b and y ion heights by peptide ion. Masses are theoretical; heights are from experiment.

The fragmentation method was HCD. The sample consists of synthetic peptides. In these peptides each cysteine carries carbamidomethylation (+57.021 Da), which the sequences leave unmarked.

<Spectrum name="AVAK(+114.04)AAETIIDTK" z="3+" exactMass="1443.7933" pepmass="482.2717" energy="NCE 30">
<mz>147.1128 171.1128 238.6394 242.1499 242.6475 248.1605 295.1814 345.7053 363.1874 428.7298 476.2715 484.2878 485.2718 555.3250 589.3555 599.3273 602.3326 626.3621 637.8512 690.4033 755.4046 819.4458 856.4523 890.4829 961.5201 969.5364</mz>
<intensity>21.00 64.01 2.00 8.00 1.00 100.00 5.00 2.00 52.98 1.00 93.99 7.00 3.00 10.00 38.99 3.00 18.01 7.00 30.00 50.00 8.00 23.00 10.00 28.00 60.01 2.00</intensity>
<assignment>"y1" "b2" "y4²⁺" "b3" "b4²⁺" "y2" "y5²⁺" "y6²⁺" "y3" "b8²⁺" "y4" "b4" "b9²⁺" "b5" "y5" "b11²⁺" "y10²⁺" "b6" "y11²⁺" "y6" "b7" "y7" "b8" "y8" "y9" "b9"</assignment>
</Spectrum>

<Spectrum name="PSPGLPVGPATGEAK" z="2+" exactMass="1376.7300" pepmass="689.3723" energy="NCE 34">
<mz>147.1128 185.0921 218.1499 337.1794 339.1663 404.2140 452.2504 463.7507 505.2617 520.2928 597.3299 640.8459 673.3515 730.3730 829.4414 926.4942 1039.5782 1096.5997 1193.6525</mz>
<intensity>3.00 9.00 5.00 2.00 11.00 4.00 9.00 13.00 7.00 3.00 11.00 1.00 13.00 34.01 8.00 100.00 3.00 6.00 7.00</intensity>
<assignment>"y1" "b2" "y2" "y7²⁺" "b4" "y4" "b5" "y10²⁺" "y5" "y11²⁺" "y13²⁺" "y14²⁺" "y7" "y8" "y9" "y10" "y11" "y12" "y13"</assignment>
</Spectrum>

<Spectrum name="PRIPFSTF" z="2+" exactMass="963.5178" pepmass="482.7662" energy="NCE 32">
<mz>166.0863 232.6526 254.1611 267.1339 306.1868 349.7029 367.2452 611.3664 698.3984 799.4461</mz>
<intensity>100.00 7.00 31.01 39.99 6.00 5.00 26.00 56.98 38.99 30.00</intensity>
<assignment>"y1" "b4²⁺" "b2" "y2" "b5²⁺" "b6²⁺" "b3" "b5" "b6" "b7"</assignment>
</Spectrum>

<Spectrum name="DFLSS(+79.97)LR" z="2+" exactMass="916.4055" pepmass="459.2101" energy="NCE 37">
<mz>175.1190 263.1026 288.2030 455.2014 542.2334 655.3174</mz>
<intensity>100.00 45.00 39.99 3.00 6.00 11.00</intensity>
<assignment>"y1" "b2" "y2" "y3" "y4" "y5"</assignment>
</Spectrum>

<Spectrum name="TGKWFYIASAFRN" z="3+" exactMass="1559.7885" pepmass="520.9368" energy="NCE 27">
<mz>133.0608 159.0764 254.1373 287.1714 289.1619 297.6534 333.1719 392.1949 436.2303 448.7369 473.2507 484.2554 507.2674 594.2994 620.3191 665.3365 714.8748 778.4206 783.3824 896.4665 941.4839 967.5036</mz>
<intensity>4.00 9.00 1.00 3.00 3.00 6.00 3.00 12.00 30.00 6.00 3.00 3.00 31.01 83.01 14.00 100.00 1.00 14.00 70.02 16.00 1.00 4.00</intensity>
<assignment>"y1" "b2" "y4²⁺" "b3" "y2" "y5²⁺" "y6²⁺" "b6²⁺" "y3" "b7²⁺" "b4" "b8²⁺" "y4" "y5" "b5" "y6" "b12²⁺" "y7" "b6" "b7" "y8" "b8"</assignment>
</Spectrum>

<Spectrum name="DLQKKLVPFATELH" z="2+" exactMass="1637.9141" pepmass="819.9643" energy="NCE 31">
<mz>156.0768 229.1183 269.1608 357.1768 398.2034 485.2718 499.2511 570.2882 570.8424 613.3668 621.3663 641.8795 685.8876 705.9088 717.3566 726.4509 742.4296 762.4509 814.4094 825.5193 913.4778 1026.5619 1069.6405 1140.6776 1154.6569 1241.7252 1282.7518 1370.7678 1483.8519</mz>
<intensity>100.00 18.99 36.01 18.99 10.00 4.00 12.00 8.00 1.00 18.01 4.00 9.00 14.00 5.00 3.00 26.00 7.00 9.00 83.01 60.99 22.00 26.00 2.00 6.00 23.00 3.00 9.00 9.00 16.00</intensity>
<assignment>"y1" "b2" "y2" "b3" "y3" "b4" "y4" "y5" "b10²⁺" "b5" "b11²⁺" "y11²⁺" "b12²⁺" "y12²⁺" "y6" "b6" "b13²⁺" "y13²⁺" "y7" "b7" "y8" "y9" "b9" "b10" "y10" "b11" "y11" "b12" "b13"</assignment>
</Spectrum>

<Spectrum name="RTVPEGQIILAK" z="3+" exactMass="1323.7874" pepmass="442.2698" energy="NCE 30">
<mz>147.1128 218.1499 227.6423 258.1561 292.1635 320.6743 331.2340 357.2245 444.3181 484.7924 557.4021 583.3198 640.3413 685.4607 742.4822 768.3999 871.5247 881.4839</mz>
<intensity>17.00 18.99 7.00 5.00 4.00 3.00 22.00 100.00 27.00 5.00 27.00 29.00 12.00 5.00 14.00 21.00 4.00 5.00</intensity>
<assignment>"y1" "y2" "b4²⁺" "b2" "b5²⁺" "b6²⁺" "y3" "b3" "y4" "y9²⁺" "y5" "b5" "b6" "y6" "y7" "b7" "y8" "b8"</assignment>
</Spectrum>

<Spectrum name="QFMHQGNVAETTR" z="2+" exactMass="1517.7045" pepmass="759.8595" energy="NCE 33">
<mz>175.1190 276.1343 276.1666 377.2143 407.1747 488.2463 506.2569 544.2336 556.7758 577.2940 622.2960 672.2922 676.3624 695.8303 790.4053 847.4268 975.4854 1112.5443 1243.5848</mz>
<intensity>13.00 16.00 4.00 15.00 9.00 1.00 8.00 14.00 50.00 21.00 14.00 4.00 8.00 7.00 9.00 100.00 75.00 38.99 21.00</intensity>
<assignment>"y1" "b2" "y2" "y3" "b3" "y9²⁺" "y4" "b4" "y10²⁺" "y5" "y11²⁺" "b5" "y6" "y12²⁺" "y7" "y8" "y9" "y10" "y11"</assignment>
</Spectrum>

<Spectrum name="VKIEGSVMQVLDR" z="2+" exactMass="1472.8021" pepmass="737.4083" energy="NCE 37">
<mz>175.1190 228.1707 290.1459 341.2547 357.2133 403.2299 502.2984 614.3508 630.3569 687.8741 761.3975 860.4658 947.4979 1004.5193 1133.5619 1246.6460</mz>
<intensity>75.98 42.99 6.00 24.00 2.00 12.00 9.00 3.00 10.00 10.00 26.00 14.00 18.99 81.98 100.00 91.02</intensity>
<assignment>"y1" "b2" "y2" "b3" "b7²⁺" "y3" "y4" "b6" "y5" "y12²⁺" "y6" "y7" "y8" "y9" "y10" "y11"</assignment>
</Spectrum>

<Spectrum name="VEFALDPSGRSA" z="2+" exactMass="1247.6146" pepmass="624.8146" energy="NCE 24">
<mz>229.1183 287.6508 376.1867 390.2096 447.2238 477.2416 510.7591 536.7747 560.3079 574.2944 575.2804 675.3348 689.3213 802.4053 873.4424 1020.5109 1149.5535</mz>
<intensity>50.00 4.00 21.00 3.00 42.99 3.00 28.00 3.00 16.00 100.00 3.00 16.00 58.01 40.99 27.00 42.99 7.00</intensity>
<assignment>"b2" "y6²⁺" "b3" "y4" "b4" "y5" "y10²⁺" "b10²⁺" "b5" "y6" "y11²⁺" "b6" "y7" "y8" "y9" "y10" "y11"</assignment>
</Spectrum>

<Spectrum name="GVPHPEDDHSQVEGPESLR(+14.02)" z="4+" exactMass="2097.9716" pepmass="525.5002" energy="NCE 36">
<mz>157.0972 189.1346 302.2187 308.1767 389.2507 391.2088 492.7121 518.2933 536.2281 600.2574 615.3461 649.7916 672.3675 742.8237 801.4101 806.3659 854.8923 900.4785 1028.5371 1115.5691</mz>
<intensity>29.00 52.00 17.00 50.98 100.00 15.00 12.00 99.02 13.00 50.98 40.99 20.00 93.02 15.00 36.01 5.00 68.99 16.00 6.00 18.99</intensity>
<assignment>"b2" "y1" "y2" "y5²⁺" "y3" "b4" "b9²⁺" "y4" "b10²⁺" "b11²⁺" "y5" "b12²⁺" "y6" "b14²⁺" "y7" "y14²⁺" "y15²⁺" "y8" "y9" "y10"</assignment>
</Spectrum>

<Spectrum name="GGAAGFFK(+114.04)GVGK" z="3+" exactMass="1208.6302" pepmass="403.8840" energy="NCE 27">
<mz>115.0502 147.1128 186.0873 204.1343 257.1244 301.6847 303.2027 314.1459 360.2242 375.2189 448.7531 461.2143 477.2638 512.7823 548.3009 576.8116 602.3621 608.2827 749.4304 896.4988 907.4421 953.5203 1024.5575</mz>
<intensity>36.01 14.00 52.00 75.00 12.00 10.00 12.00 7.00 100.00 37.01 52.98 7.00 37.01 37.01 11.00 1.00 49.00 3.00 52.98 8.00 2.00 12.00 1.00</intensity>
<assignment>"b2" "y1" "b3" "y2" "b4" "y5²⁺" "y3" "b5" "y4" "y6²⁺" "y7²⁺" "b6" "y8²⁺" "y9²⁺" "y10²⁺" "y11²⁺" "y5" "b7" "y6" "y7" "b9" "y8" "y9"</assignment>
</Spectrum>

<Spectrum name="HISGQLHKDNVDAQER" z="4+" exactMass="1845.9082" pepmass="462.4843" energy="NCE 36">
<mz>175.1190 251.1503 262.1348 304.1616 338.1823 387.2063 395.2037 416.2014 432.2201 448.8933 451.2538 503.2572 508.7672 523.2623 537.7623 565.7887 606.2918 615.3229 618.2842 636.3464 717.3526 773.4053 831.3955 946.4225 1074.5175</mz>
<intensity>34.01 62.01 6.00 25.00 5.00 7.00 9.00 3.00 43.99 2.00 3.00 100.00 20.00 30.00 2.00 18.99 6.00 2.00 87.01 16.00 3.00 8.00 5.00 6.00 5.00</intensity>
<assignment>"y1" "b2" "b5²⁺" "y2" "b3" "b7²⁺" "b4" "y7²⁺" "y3" "b12³⁺" "b8²⁺" "y4" "b9²⁺" "b5" "y9²⁺" "b10²⁺" "y10²⁺" "b11²⁺" "y5" "b6" "y6" "b7" "y7" "y8" "y9"</assignment>
</Spectrum>